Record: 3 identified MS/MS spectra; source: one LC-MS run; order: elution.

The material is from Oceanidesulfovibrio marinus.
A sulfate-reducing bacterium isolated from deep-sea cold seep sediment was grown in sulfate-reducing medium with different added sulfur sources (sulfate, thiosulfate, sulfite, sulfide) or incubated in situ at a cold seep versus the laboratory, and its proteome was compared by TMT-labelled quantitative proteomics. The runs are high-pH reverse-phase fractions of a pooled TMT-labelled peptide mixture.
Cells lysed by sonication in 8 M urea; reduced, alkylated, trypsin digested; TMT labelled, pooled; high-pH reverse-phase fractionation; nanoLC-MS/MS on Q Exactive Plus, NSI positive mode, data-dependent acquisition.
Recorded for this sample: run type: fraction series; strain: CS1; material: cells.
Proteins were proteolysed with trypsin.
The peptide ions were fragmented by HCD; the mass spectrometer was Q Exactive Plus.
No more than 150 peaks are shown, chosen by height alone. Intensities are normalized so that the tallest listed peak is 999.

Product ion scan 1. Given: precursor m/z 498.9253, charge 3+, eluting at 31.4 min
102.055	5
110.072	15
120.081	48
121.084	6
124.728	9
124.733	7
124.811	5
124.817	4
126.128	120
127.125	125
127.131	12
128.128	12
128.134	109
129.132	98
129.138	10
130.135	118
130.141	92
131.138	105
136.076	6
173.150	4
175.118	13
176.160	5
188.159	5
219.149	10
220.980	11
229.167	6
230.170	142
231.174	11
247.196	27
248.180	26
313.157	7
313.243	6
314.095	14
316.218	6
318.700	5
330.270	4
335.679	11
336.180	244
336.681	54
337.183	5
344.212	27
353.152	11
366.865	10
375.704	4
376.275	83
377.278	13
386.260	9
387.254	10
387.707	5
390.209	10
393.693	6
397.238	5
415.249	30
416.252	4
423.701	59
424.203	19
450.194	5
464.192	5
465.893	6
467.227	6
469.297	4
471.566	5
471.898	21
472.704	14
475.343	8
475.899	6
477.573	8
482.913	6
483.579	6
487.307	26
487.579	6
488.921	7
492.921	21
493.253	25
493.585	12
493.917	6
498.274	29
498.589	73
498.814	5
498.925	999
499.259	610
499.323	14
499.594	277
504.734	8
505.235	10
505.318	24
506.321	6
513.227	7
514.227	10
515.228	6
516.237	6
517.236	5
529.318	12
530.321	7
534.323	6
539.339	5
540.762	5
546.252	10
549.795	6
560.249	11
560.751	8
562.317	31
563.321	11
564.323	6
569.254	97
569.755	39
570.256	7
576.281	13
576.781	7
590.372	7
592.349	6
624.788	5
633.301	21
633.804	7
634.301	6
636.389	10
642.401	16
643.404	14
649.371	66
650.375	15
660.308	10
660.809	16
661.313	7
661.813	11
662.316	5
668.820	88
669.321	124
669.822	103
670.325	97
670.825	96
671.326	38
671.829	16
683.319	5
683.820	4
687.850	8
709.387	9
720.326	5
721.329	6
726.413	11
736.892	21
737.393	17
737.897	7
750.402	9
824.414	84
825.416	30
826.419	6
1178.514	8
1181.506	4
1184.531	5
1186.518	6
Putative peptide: [+229.1629]-NAFFDGSEK[+229.1629] with a sodium ion in place of a proton (+21.982 Da); the site is not settled, 90%
Ion assignments:
| m/z | ion |
|---|---|
| 102.055 | immonium E |
| 120.081 | immonium F |
| 121.084 | immonium F isotope |
| 126.128 | reporter ion |
| 127.125 | reporter ion |
| 127.131 | reporter ion |
| 128.128 | reporter ion |
| 128.134 | reporter ion |
| 129.132 | reporter ion |
| 129.138 | reporter ion |
| 130.135 | reporter ion |
| 130.141 | reporter ion |
| 131.138 | reporter ion |
| 230.170 | tag ion |
| 231.174 | tag ion isotope |
| 316.218 | a1 |
| 344.212 | b1 |
| 376.275 | y1 |
| 377.278 | y1 isotope |
| 387.254 | a2 |
| 393.693 | y5++ |
| 397.238 | b2-H2O |
| 415.249 | b2 |
| 416.252 | b2 isotope |
| 467.227 | y6++ |
| 487.307 | y2-H2O |
| 492.921 | parent-H2O+++ |
| 493.253 | parent-NH3+++ |
| 493.585 | parent-NH3+++ isotope |
| 493.917 | parent-NH3+++ 2nd isotope |
| 498.925 | parent+++ |
| 499.259 | parent+++ isotope |
| 499.594 | parent+++ 2nd isotope |
| 505.318 | y2 |
| 506.321 | y2 isotope |
| 534.323 | a3 |
| 540.762 | y7++ |
| 562.317 | b3 |
| 563.321 | b3 isotope |
| 564.323 | b3 2nd isotope |
| 576.281 | y8++ |
| 576.781 | y8++ isotope |
| 592.349 | y3 |
| 649.371 | y4 |
| 650.375 | y4 isotope |
| 709.387 | b4 |

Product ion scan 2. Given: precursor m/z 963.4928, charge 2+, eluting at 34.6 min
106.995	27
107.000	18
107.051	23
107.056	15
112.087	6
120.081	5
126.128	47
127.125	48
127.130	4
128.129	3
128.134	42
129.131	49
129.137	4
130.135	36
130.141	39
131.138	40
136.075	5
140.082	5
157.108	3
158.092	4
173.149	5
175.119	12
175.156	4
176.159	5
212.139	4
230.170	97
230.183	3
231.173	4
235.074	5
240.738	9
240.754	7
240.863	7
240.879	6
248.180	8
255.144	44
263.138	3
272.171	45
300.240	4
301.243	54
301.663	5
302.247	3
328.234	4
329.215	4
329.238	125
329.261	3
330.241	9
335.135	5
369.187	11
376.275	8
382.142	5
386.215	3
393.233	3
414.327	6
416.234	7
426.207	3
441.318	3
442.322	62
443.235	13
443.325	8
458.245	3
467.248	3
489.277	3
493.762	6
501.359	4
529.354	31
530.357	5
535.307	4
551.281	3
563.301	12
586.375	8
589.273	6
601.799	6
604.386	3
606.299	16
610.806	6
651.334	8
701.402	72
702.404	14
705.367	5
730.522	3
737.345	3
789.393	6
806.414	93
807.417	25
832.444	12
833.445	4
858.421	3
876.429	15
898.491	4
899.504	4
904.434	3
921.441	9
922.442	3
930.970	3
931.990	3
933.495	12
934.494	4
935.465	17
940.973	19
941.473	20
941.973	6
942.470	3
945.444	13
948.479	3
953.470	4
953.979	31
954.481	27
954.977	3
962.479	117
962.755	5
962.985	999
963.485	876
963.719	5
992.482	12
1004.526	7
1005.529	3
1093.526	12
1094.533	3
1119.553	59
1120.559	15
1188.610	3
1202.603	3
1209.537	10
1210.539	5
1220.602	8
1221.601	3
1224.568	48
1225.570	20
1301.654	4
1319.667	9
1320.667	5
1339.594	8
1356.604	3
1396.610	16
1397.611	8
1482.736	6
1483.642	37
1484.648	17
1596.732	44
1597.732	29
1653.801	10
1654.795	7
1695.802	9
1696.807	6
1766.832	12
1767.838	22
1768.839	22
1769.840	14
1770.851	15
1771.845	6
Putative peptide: [+229.1629]-VLSGN[+0.9840]MTADTVYGNPR isolated at M+1, 90%
PTMs: a TMT 6/10/11-plex tag on the N-terminus and deamidation on N5; Chemical formula: C79[13C]4H134N21[15N]O28S
Ion assignments:
| m/z | ion |
|---|---|
| 112.087 | immonium R-NH3 |
| 126.128 | reporter ion |
| 127.125 | reporter ion |
| 127.130 | reporter ion |
| 128.129 | reporter ion |
| 128.134 | reporter ion |
| 129.131 | reporter ion |
| 129.137 | reporter ion |
| 130.135 | reporter ion |
| 130.141 | reporter ion |
| 131.138 | reporter ion |
| 136.075 | immonium Y |
| 157.108 | y1-H2O |
| 158.092 | y1-NH3 |
| 175.119 | y1 |
| 230.170 | tag ion |
| 231.173 | tag ion isotope |
| 255.144 | y2-NH3 |
| 263.138 | internal VY |
| 272.171 | y2 |
| 301.243 | a1 |
| 302.247 | a1 isotope |
| 329.238 | b1 |
| 330.241 | b1 isotope |
| 335.135 | internal YGN |
| 369.187 | y3-NH3 |
| 386.215 | y3 |
| 414.327 | a2 |
| 426.207 | y4-NH3 |
| 442.322 | b2 |
| 443.235 | y4 |
| 443.325 | b2 isotope |
| 501.359 | a3 |
| 529.354 | b3 |
| 530.357 | b3 isotope |
| 586.375 | b4 |
| 589.273 | y5-NH3 |
| 606.299 | y5 |
| 701.402 | b5 |
| 702.404 | b5 isotope |
| 705.367 | y6 |
| 789.393 | y7-NH3 |
| 806.414 | y7 |
| 807.417 | y7 isotope |
| 832.444 | b6 |
| 833.445 | b6 isotope |
| 921.441 | y8 |
| 922.442 | y8 isotope |
| 933.495 | b7 |
| 934.494 | b7 isotope |
| 953.979 | parent-H2O++ |
| 954.481 | parent-H2O++ isotope |
| 954.977 | parent-H2O++ 2nd isotope |
| 962.985 | parent++ |
| 963.485 | parent++ isotope |
| 992.482 | y9 |
| 1004.526 | b8 |
| 1005.529 | b8 isotope |
| 1093.526 | y10 |
| 1094.533 | y10 isotope |
| 1119.553 | b9 |
| 1120.559 | b9 isotope |
| 1220.602 | b10 |
| 1221.601 | b10 isotope |
| 1224.568 | y11 |
| 1225.570 | y11 isotope |
| 1301.654 | b11-H2O |
| 1319.667 | b11 |
| 1320.667 | b11 isotope |
| 1339.594 | y12 |
| 1396.610 | y13 |
| 1397.611 | y13 isotope |
| 1482.736 | b12 |
| 1483.642 | y14 |
| 1484.648 | y14 isotope |
| 1596.732 | y15 |
| 1597.732 | y15 isotope |
| 1653.801 | b14 |
| 1654.795 | b14 isotope |

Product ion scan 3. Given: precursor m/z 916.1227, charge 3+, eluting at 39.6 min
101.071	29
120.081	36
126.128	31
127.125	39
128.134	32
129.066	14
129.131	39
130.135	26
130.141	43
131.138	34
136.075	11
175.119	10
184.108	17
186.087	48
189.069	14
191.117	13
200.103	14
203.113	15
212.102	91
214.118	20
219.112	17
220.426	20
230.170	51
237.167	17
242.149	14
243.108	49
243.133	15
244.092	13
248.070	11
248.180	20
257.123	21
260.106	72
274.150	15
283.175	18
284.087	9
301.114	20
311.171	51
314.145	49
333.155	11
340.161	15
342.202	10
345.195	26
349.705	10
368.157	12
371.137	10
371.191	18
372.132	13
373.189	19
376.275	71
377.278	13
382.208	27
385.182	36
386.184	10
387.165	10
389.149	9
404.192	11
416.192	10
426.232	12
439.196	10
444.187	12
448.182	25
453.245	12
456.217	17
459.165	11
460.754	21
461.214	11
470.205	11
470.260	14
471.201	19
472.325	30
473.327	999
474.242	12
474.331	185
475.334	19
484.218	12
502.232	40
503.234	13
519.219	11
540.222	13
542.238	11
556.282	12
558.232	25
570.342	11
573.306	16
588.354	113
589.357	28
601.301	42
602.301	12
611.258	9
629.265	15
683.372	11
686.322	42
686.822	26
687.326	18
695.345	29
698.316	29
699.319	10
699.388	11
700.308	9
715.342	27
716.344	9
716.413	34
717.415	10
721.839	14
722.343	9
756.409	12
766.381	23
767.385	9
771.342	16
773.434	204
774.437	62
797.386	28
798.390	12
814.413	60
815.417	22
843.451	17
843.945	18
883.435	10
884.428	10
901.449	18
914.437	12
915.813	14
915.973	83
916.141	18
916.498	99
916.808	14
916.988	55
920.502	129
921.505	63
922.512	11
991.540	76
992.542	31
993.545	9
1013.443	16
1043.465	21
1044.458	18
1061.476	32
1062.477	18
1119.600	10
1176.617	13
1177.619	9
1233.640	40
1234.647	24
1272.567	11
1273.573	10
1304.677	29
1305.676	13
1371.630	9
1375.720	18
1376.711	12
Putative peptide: MGALEVNVSC[+57.0215]PNVAAGGQAFGQDPK[+229.1629], 99%
PTMs: carbamidomethylation on C10 and a TMT 6/10/11-plex tag on K25; Chemical formula: C114[13C]4H189N32[15N]O38S2
Ion assignments:
| m/z | ion |
|---|---|
| 101.071 | immonium Q |
| 120.081 | immonium F |
| 126.128 | reporter ion |
| 127.125 | reporter ion |
| 128.134 | reporter ion |
| 129.066 | internal GA |
| 129.131 | reporter ion |
| 130.135 | reporter ion |
| 130.141 | reporter ion |
| 131.138 | reporter ion |
| 184.108 | internal PN-CO |
| 186.087 | internal GQ |
| 189.069 | b2 |
| 191.117 | internal AF-CO |
| 200.103 | internal QA |
| 212.102 | internal PN |
| 214.118 | internal VN |
| 219.112 | internal AF |
| 230.170 | tag ion |
| 237.167 | y2++ |
| 242.149 | internal GAL |
| 243.108 | internal GGQ |
| 243.133 | internal LE |
| 244.092 | internal QD |
| 248.070 | internal SC[+57.0215] |
| 257.123 | internal GQA |
| 260.106 | b3 |
| 301.114 | internal GQD |
| 311.171 | internal PNV |
| 314.145 | internal AGGQ |
| 333.155 | internal FGQ |
| 342.202 | internal LEV |
| 345.195 | a4 |
| 349.705 | y4-H2O++ |
| 371.191 | internal GALE |
| 372.132 | internal C[+57.0215]PN |
| 373.189 | b4 |
| 376.275 | y1 |
| 377.278 | y1 isotope |
| 382.208 | internal PNVA |
| 404.192 | internal GQAF |
| 444.187 | internal VSC[+57.0215]P |
| 448.182 | internal FGQD |
| 453.245 | internal PNVAA |
| 459.165 | internal SC[+57.0215]PN |
| 460.754 | y6++ |
| 471.201 | internal C[+57.0215]PNV |
| 473.327 | y2 |
| 474.331 | y2 isotope |
| 475.334 | y2 2nd isotope |
| 484.218 | b5-H2O |
| 502.232 | b5 |
| 503.234 | b5 isotope |
| 570.342 | y3-H2O |
| 573.306 | a6 |
| 588.354 | y3 |
| 589.357 | y3 isotope |
| 601.301 | b6 |
| 602.301 | b6 isotope |
| 698.316 | b7-NH3 |
| 699.319 | b7-NH3 isotope |
| 699.388 | y4-NH3 |
| 715.342 | b7 |
| 716.344 | b7 isotope |
| 716.413 | y4 |
| 717.415 | y4 isotope |
| 756.409 | y5-NH3 |
| 773.434 | y5 |
| 774.437 | y5 isotope |
| 797.386 | b8-NH3 |
| 798.390 | b8-NH3 isotope |
| 814.413 | b8 |
| 815.417 | b8 isotope |
| 883.435 | b9-H2O |
| 901.449 | b9 |
| 920.502 | y6 |
| 921.505 | y6 isotope |
| 922.512 | y6 2nd isotope |
| 991.540 | y7 |
| 992.542 | y7 isotope |
| 993.545 | y7 2nd isotope |
| 1043.465 | b10-H2O |
| 1061.476 | b10 |
| 1062.477 | b10 isotope |
| 1119.600 | y8 |
| 1176.617 | y9 |
| 1177.619 | y9 isotope |
| 1233.640 | y10 |
| 1234.647 | y10 isotope |
| 1272.567 | b12 |
| 1273.573 | b12 isotope |
| 1304.677 | y11 |
| 1305.676 | y11 isotope |
| 1371.630 | b13 |
| 1375.720 | y12 |